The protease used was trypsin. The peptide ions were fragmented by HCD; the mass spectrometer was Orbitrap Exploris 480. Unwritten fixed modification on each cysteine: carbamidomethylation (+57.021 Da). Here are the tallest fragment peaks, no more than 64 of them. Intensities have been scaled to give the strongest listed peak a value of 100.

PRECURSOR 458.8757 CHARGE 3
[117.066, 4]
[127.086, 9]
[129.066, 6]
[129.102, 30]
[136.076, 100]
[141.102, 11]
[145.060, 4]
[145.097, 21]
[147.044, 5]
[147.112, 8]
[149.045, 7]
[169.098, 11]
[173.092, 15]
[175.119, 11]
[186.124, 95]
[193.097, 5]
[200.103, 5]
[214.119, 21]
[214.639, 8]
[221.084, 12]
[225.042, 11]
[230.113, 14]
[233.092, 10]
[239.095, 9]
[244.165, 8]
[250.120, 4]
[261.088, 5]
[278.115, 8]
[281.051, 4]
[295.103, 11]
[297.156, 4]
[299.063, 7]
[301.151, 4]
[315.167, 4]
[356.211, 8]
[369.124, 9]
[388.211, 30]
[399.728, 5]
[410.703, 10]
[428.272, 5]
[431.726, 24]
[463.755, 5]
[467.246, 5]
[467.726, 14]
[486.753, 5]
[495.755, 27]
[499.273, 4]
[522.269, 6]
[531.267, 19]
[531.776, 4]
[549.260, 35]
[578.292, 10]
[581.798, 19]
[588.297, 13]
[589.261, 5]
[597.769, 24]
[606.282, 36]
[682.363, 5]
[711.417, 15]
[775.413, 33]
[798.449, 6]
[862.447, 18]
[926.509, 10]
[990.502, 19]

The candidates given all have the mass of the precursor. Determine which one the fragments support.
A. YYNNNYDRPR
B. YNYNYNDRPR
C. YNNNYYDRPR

B.

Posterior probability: 0.99
Fragment matches: 136.076 imm(Y), 175.119 y1, 214.639 y3 2+, 250.120 a2, 261.088 b2-NH3, 278.115 b2, 410.703 y6 2+, 428.272 y3, 467.726 y7 2+, 549.260 y8 2+, 597.769 y9-NH3 2+, 606.282 y9 2+
Likely also present: NVTAGASPM(+15.99)DIKR, charge 3, m/z 459.24; its peaks: 214.119 b2, 315.167 b3, 775.413 y6, 862.447 y7, 990.502 y9